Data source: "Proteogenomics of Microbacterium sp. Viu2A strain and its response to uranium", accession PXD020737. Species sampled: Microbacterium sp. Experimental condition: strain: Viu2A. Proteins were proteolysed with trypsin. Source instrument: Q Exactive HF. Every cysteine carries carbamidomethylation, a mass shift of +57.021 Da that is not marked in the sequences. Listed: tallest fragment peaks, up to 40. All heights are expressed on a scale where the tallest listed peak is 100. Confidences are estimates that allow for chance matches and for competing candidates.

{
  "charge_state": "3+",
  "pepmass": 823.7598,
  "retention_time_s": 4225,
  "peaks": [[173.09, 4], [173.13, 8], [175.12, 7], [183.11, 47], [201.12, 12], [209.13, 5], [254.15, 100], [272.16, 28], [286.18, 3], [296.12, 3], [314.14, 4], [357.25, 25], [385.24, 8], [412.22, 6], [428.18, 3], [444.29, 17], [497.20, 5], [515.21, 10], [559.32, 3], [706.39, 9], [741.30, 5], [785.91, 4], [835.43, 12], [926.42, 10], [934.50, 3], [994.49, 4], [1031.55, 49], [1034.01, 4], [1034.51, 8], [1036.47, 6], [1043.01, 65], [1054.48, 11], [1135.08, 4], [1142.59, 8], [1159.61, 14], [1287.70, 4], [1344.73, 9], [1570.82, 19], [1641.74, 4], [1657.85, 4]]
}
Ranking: {"VTAIPSENSPEGKQPVEFDAVVR": "firm, 99%"}
Modified residues: none | Molecular formula: C108H173N29O37 | Monoisotopic mass: 2468.2547 Da | Precursor mass error: +1.2 ppm | Bond coverage: 16 of 22 | Neutral mass: 2468.258 Da | Order taken from the database: V1-T2, S6-N8, P10-E11, A20-V22
Fragment annotation:
| m/z | ion |
|---|---|
| 175.12 | y1 |
| 444.29 | y4 |
| 559.32 | y5 |
| 706.39 | y6 |
| 835.43 | y7 |
| 934.50 | y8 |
| 1031.55 | y9 |
| 1159.61 | y10 |
| 1287.70 | y11 |
| 1344.73 | y12 |
| 1570.82 | y14 |
| 785.91 | y14²⁺ |
| 1657.85 | y15 |
| 994.49 | y18²⁺ |
| 1043.01 | y19²⁺ |
| 1135.08 | y21²⁺ |
| 201.12 | b2 |
| 272.16 | b3 |
| 385.24 | b4 |
| 1142.59 | y10-NH3 |
| 1034.01 | y19-H2O²⁺ |
| 1034.51 | y19-NH3²⁺ |
| 183.11 | b2-H2O |
| 254.15 | b3-H2O |
| 173.13 | a2 |
| 357.25 | a4 |
| 173.09 | int(TA) |
| 286.18 | int(TAI) |
| 296.12 | int(PSE-H2O) |
| 314.14 | int(PSE) |
| 412.22 | int(PEGK) |
| 428.18 | int(PSEN) |
| 515.21 | int(PSENS) |